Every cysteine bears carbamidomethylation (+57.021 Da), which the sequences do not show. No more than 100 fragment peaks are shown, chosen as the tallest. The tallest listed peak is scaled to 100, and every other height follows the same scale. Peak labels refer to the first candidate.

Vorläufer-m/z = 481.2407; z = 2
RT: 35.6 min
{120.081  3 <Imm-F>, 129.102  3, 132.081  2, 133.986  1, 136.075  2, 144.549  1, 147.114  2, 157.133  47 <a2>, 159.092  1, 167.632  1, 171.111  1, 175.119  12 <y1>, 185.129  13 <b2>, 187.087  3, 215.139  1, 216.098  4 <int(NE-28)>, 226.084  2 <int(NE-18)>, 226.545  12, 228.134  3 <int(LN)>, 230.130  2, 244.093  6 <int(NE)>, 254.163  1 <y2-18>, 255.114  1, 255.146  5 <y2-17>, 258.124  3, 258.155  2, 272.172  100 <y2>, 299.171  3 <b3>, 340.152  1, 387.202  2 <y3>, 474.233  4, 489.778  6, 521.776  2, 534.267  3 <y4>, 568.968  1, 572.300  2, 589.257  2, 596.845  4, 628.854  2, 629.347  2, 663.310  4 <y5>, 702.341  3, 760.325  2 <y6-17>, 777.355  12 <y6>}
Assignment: ALNEFDPR (almost certain, 99%)
Chemical formula: C42H64N12O14
Backbone bonds with an ion: 6 of 7
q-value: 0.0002

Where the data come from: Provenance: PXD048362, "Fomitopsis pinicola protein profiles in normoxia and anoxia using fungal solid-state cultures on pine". The sample was obtained from Fomitopsis pinicola. Protease for the digest: trypsin. Mass spectrometer: Orbitrap Exploris 480.